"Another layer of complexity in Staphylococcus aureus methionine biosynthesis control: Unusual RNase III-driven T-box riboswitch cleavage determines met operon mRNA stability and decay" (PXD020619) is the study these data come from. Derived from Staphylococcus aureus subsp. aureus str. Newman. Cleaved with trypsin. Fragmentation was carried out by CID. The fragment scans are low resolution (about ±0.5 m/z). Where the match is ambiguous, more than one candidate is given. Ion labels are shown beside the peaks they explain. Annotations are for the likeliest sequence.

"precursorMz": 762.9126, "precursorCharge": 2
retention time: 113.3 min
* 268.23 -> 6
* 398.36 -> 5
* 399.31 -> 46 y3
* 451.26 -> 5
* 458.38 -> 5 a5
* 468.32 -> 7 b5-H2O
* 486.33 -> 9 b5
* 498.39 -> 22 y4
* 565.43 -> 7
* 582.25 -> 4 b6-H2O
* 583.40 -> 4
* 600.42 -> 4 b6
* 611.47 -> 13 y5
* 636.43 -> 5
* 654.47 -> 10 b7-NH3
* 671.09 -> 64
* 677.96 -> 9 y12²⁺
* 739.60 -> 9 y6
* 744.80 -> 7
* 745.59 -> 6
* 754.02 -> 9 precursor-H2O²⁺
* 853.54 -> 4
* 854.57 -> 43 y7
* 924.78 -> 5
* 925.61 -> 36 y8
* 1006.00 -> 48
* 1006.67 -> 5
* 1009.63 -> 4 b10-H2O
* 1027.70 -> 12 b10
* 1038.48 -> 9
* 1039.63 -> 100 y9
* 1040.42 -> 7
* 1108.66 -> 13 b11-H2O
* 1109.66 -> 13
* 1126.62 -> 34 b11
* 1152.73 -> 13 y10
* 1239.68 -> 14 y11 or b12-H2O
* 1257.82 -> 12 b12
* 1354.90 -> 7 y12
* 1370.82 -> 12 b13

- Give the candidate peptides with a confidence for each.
  GLDSLNADQLVMLK(+8)
How sure: confident, 99%

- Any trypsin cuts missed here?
  No missed sites.

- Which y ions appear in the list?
  y3, y4, y5, y6, y7, y8, y9, y10 and y12.

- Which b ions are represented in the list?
  b5, b6, b10, b11, b12 and b13.